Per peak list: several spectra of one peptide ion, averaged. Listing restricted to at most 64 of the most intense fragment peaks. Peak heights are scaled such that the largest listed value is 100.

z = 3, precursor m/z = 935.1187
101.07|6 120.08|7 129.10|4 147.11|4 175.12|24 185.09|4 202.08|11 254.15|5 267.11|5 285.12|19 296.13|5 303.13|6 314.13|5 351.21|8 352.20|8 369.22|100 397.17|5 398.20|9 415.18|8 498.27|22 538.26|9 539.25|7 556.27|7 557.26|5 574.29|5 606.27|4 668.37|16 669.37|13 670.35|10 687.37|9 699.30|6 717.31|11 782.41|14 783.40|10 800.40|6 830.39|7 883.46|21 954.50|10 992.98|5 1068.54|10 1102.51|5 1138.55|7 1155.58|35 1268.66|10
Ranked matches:
1) NSTLSALMPSETSSQ(+0.98)ISNATNGIEPPR, 95%
2) NSTLSALMPSETSSQISN(+0.98)ATNGIEPPR, 5%
Mods: deamidation on Q15
Formula: C115H191N33O46S
Residues whose order the peaks leave open: N1-S2, L4-A6, M8-Q15, G22-I23
Peak labels, taking the likeliest candidate:
101.07|6 [n/a] 120.08|7 [n/a] 129.10|4 [n/a] 147.11|4 [n/a] 175.12|24 [y1] 185.09|4 [int(PS)] 202.08|11 [b2] 254.15|5 [n/a] 267.11|5 [n/a] 285.12|19 [b3-18] 296.13|5 [int(PSE-18)] 303.13|6 [b3] 314.13|5 [int(PSE)] 351.21|8 [y3-18] 352.20|8 [y3-17] 369.22|100 [y3] 397.17|5 [n/a] 398.20|9 [b4-18] 415.18|8 [int(PSET)] 498.27|22 [y4] 538.26|9 [n/a] 539.25|7 [n/a] 556.27|7 [b6-18] 557.26|5 [b6-17] 574.29|5 [b6] 606.27|4 [n/a] 668.37|16 [y6] 669.37|13 [y6 iso1] 670.35|10 [b7-17] 687.37|9 [b7] 699.30|6 [n/a] 717.31|11 [n/a] 782.41|14 [y7] 783.40|10 [y7 iso1] 800.40|6 [b8-18] 830.39|7 [n/a] 883.46|21 [y8] 954.50|10 [y9] 992.98|5 [n/a] 1068.54|10 [y10] 1102.51|5 [n/a] 1138.55|7 [y11-17] 1155.58|35 [y11] 1268.66|10 [y12]

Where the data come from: The sample material stems from Escherichia coli. Dissociation method: HCD.